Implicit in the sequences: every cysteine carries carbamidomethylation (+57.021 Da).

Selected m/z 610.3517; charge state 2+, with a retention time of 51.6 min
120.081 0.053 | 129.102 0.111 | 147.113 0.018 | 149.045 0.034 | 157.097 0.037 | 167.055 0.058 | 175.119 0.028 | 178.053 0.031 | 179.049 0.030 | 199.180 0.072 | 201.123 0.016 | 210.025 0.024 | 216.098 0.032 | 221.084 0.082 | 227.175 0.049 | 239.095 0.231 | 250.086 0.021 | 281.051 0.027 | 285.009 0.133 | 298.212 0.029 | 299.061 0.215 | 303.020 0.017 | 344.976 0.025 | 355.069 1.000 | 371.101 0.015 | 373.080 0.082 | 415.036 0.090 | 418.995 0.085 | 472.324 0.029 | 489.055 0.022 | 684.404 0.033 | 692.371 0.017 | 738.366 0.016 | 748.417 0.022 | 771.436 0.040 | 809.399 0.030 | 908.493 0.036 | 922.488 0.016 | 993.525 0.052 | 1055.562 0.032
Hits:
#1 ILALASFEVEK (90%)
Modified residues: none | Share of listed intensity explained: 15% | Bonds covered: 5 of 10 | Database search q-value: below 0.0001 | Protein: Protein LZIC (LZIC, Q8WZA0) | Protein positions: 177-187 | Species: Homo sapiens | Neutral mass: 1218.689 Da
Fragment matches: {"129.102": "y1-H2O", "199.180": "a2", "120.081": "F immonium", "993.525": "y9", "227.175": "b2", "809.399": "y7", "298.212": "b3", "147.113": "y1", "738.366": "y6", "922.488": "y8"}
Likely also present: GVTSVSQIFHSPDLAIR, charge 3, m/z 609.67; its peaks: b2 157.097, y1 175.119, y4 472.324, y6 684.404, y7 771.436, y8 908.493, y9 1055.562

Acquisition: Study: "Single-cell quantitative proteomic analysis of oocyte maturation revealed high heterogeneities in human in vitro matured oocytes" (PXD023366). The biological source of the sample is Homo sapiens. Experimental condition: material: oocyte (single cell); time: metaphase II; treatment: in vitro maturation. The protease used was trypsin. The measurements used Q Exactive HF as the mass spectrometer and HCD for fragmentation.